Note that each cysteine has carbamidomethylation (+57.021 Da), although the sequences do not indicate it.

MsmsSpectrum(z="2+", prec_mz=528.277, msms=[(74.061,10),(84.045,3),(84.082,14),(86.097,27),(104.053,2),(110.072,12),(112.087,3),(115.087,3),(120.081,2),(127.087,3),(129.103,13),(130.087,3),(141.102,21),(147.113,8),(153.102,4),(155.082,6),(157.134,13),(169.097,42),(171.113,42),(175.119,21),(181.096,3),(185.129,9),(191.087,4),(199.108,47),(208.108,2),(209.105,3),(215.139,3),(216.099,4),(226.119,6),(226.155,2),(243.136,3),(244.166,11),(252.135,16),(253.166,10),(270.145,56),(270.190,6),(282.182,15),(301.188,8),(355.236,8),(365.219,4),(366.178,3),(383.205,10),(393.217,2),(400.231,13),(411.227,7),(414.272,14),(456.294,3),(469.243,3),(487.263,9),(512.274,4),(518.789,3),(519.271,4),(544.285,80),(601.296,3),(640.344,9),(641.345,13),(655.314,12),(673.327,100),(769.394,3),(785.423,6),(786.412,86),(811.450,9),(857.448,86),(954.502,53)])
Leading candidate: TPALEGSPQR
How sure: high, 99%
Close rivals: none
PTMs: none
Calculated mass: 1054.5407 Da
Explained intensity: 80%
Bond coverage: 8 of 9
Assigned peaks: 74.061: a1 | 84.045: imm E-H2O | 86.097: imm L/I | 112.087: imm R-NH3 | 141.102: int(PA-CO) | 157.134: int(AL-CO) | 169.097: int(PA) | 171.113: a2 | 175.119: y1 | 181.096: b2-H2O | 185.129: int(AL) | 199.108: b2 | 215.139: int(LE-CO) | 226.119: int(PQ) | 243.136: int(LE) | 252.135: b3-H2O | 270.145: b3 | 282.182: int(PAL) | 365.219: b4-H2O | 383.205: y3-NH3 | 400.231: y3 | 411.227: int(PALE) | 487.263: y4 | 512.274: b5 | 519.271: prec-H2O++ | 544.285: y5 | 655.314: y6-H2O | 673.327: y6 | 786.412: y7 | 857.448: y8 | 954.502: y9

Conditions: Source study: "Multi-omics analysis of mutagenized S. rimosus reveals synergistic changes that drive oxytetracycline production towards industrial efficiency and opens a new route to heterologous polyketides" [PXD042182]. Sample from Streptomyces rimosus subsp. rimosus. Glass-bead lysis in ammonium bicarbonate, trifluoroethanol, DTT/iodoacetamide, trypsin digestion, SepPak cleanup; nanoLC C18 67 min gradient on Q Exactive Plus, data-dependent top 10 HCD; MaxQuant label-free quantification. The sample: material: cells. The protease here was trypsin. Charge deconvolution was applied to those fragments whose charge was readable.